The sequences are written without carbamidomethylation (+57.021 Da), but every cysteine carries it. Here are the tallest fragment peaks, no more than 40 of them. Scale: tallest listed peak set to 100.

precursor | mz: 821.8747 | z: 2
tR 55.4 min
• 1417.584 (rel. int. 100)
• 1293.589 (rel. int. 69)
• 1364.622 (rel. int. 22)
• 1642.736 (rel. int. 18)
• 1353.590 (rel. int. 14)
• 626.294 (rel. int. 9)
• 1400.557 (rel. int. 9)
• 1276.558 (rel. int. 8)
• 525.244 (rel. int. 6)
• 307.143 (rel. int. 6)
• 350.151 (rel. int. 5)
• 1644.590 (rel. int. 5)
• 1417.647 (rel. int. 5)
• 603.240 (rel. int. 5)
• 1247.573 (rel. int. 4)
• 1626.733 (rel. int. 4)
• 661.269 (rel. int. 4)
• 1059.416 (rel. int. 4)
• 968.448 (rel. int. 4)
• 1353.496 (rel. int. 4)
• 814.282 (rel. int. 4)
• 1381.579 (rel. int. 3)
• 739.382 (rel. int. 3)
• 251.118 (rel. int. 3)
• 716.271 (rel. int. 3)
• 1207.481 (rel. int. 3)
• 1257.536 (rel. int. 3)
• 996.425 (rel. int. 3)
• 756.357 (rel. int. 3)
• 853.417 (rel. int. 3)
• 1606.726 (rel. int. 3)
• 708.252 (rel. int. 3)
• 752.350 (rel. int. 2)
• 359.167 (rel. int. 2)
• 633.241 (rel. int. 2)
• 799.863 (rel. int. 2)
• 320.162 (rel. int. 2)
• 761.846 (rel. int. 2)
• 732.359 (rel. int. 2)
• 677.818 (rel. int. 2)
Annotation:
307.143: y2+
525.244: y4+
626.294: y5+
739.382: y6+
853.417: y7+
968.448: y8+
1293.589: y11+
1364.622: y12+
756.357: y13++
350.151: b3+
1276.558: y11-NH3+
251.118: a2+
1642.736: parent+
320.162: internal-TFA
Suggested sequence: MFAPNNDNITFACK (0.99)
PTMs: only the fixed ones
Molecular formula: C71H107N19O22S2
Monoisotopic mass: 1641.7279 Da
Error: +4.2 ppm
Matched intensity: 45%
Cleavages seen: 9 of 13
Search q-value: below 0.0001
From protein: Complement factor H-like isoform X1 (LOC113064969, A0A6P6M5B8)
Precursor neutral mass: 1641.735 Da

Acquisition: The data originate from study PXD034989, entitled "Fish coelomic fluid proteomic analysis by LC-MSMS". Cleaved with trypsin. Recorded on timsTOF Pro.